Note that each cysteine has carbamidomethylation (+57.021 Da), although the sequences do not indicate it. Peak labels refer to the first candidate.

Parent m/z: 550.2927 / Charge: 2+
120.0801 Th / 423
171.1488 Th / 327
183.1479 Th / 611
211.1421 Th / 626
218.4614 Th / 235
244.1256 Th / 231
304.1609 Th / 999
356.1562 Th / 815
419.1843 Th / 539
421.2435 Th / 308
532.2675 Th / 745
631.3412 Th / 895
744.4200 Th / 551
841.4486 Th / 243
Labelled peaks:
304.1609,y2
419.1843,y3
532.2675,y4
631.3412,y5
744.4200,y6
421.2435,y7++
356.1562,b3
183.1479,internal PL-CO
211.1421,internal PL
120.0801,imm(F)
Proposed peptides:
  [Gln->pyro-Glu]-QFPLVIDER | high, 99%
Mods: cyclisation to pyroglutamate on the N-terminus
Matched intensity: 86%
Source protein: Ack-related non-receptor tyrosine kinase (ark-1, G5EBZ8)
Location: 991-999
Stretches of unproven order: Q1-F2, E8-R9

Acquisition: Organism(s): Caenorhabditis elegans. The sample was digested using trypsin. The instrument was Orbitrap Exploris 480, and the fragmentation method was HCD.